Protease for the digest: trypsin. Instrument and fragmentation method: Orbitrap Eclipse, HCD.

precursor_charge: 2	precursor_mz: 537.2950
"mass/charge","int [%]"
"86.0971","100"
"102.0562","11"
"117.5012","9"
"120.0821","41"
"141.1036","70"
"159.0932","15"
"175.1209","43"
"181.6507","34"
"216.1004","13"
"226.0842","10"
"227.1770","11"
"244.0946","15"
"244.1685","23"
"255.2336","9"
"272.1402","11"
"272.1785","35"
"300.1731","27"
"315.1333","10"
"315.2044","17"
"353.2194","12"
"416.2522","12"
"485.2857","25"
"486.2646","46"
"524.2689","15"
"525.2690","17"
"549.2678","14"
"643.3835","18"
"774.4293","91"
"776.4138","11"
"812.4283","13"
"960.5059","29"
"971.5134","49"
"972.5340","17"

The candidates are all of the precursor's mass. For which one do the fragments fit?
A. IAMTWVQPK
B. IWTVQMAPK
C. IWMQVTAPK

C, sequence IWMQVTAPK. Matching b and y ions: 2 for A, 5 for B and 7 for C.

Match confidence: very strong
Identified fragments: 244.1685 = y2+, 315.2044 = y3+, 416.2522 = y4+, 643.3835 = y6+, 774.4293 = y7+, 960.5059 = y8+, 300.1731 = b2+, 812.4283 = b7-H2O+, 272.1785 = a2+, 86.0971 = immonium L/I, 159.0932 = immonium W